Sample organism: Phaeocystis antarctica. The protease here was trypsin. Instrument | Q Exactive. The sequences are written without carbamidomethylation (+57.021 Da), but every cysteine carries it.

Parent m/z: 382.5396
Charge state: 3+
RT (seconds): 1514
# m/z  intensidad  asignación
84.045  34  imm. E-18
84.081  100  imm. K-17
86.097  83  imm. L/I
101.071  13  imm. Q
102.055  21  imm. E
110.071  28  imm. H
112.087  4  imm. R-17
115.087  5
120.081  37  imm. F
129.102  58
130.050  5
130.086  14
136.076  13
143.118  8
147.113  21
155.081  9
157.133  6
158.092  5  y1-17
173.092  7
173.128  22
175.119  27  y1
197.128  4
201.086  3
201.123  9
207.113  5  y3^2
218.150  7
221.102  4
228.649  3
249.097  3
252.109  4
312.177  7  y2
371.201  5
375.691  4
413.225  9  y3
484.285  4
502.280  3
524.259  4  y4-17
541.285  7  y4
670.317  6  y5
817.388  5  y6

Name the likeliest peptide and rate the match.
{"KSLFEQTHR": 0.99}